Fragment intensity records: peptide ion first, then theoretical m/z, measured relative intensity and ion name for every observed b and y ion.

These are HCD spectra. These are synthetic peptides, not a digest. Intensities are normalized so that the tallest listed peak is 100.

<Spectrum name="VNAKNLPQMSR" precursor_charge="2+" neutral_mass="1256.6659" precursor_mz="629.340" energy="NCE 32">
<peak_mz>175.119 214.119 262.151 285.156 393.191 413.251 487.266 521.250 522.785 527.294 579.806 618.303 640.378 731.387 737.430 845.430 973.525 1044.562 1158.605</peak_mz>
<height>19 34 5 14 5 3 17 3 16 9 24 100 10 37 1 81 19 19 2</height>
<annotation>"y1" "b2" "y2" "b3" "y3" "b4" "y8²⁺" "y4" "y9²⁺" "b5" "y10²⁺" "y5" "b6" "y6" "b7" "y7" "y8" "y9" "y10"</annotation>
</Spectrum>

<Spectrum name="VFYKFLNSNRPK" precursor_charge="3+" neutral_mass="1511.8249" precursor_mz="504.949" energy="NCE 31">
<peak_mz>147.113 244.166 247.144 301.174 358.196 400.267 414.738 488.272 514.310 538.302 552.320 601.342 633.851 635.341 685.371 707.385 715.385 798.455 828.469 975.537 1103.632</peak_mz>
<height>2 7 18 2 3 3 2 14 8 1 47 21 100 1 3 85 33 1 31 55 6</height>
<annotation>"y1" "y2" "b2" "y5²⁺" "y6²⁺" "y3" "y7²⁺" "y8²⁺" "y4" "b4" "y9²⁺" "y5" "y10²⁺" "b10²⁺" "b5" "y11²⁺" "y6" "b6" "y7" "y8" "y9"</annotation>
</Spectrum>

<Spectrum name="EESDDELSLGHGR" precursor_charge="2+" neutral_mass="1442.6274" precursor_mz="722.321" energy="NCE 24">
<peak_mz>175.119 232.140 259.092 346.124 369.199 370.214 426.221 434.735 461.151 492.249 539.305 549.762 576.178 593.278 626.337 657.800 705.221 739.421 818.305 868.464 905.337 983.490 1018.421 1075.443 1098.517 1185.549 1212.501 1269.523</peak_mz>
<height>11 38 31 3 30 1 89 7 5 17 39 10 13 94 100 19 12 58 15 35 10 24 5 2 17 54 14 5</height>
<annotation>"y1" "y2" "b2" "b3" "y3" "y7²⁺" "y4" "y8²⁺" "b4" "y9²⁺" "y5" "y10²⁺" "b5" "y11²⁺" "y6" "y12²⁺" "b6" "y7" "b7" "y8" "b8" "y9" "b9" "b10" "y10" "y11" "b11" "b12"</annotation>
</Spectrum>